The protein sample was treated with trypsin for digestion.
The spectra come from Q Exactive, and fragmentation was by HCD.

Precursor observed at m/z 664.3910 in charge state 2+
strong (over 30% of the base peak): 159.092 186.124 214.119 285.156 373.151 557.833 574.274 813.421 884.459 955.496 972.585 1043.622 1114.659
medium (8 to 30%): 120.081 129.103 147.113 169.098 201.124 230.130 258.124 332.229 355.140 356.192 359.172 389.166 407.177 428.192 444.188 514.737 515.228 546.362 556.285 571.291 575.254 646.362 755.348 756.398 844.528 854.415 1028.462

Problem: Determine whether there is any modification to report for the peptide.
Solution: Yes. Modification list: carbamidomethylation on K12.

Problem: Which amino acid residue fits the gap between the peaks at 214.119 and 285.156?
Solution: The gap equals 71.037 and corresponds to alanine (A), which has a residue mass of 71.037.

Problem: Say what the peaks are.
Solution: 147.113 y1 +K, 332.229 y2 +K(cam), 546.362 y4 +TL, 844.528 y7 +NAI, 972.585 y9 +GA, 1043.622 y10 +A, 1114.659 y11 +A, 557.833 y11++, 214.119 b2 +NV, 285.156 b3 +A, 356.192 b4 +A, 129.103 y1-H2O, 186.124 a2

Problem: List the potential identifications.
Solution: NVAAGANAITLK(cam)K
Confidence: good, 90%

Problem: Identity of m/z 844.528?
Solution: Ion: y7. m/z: 844.528. Corresponds to the last 7 residues (NAITLKK), charge 1+.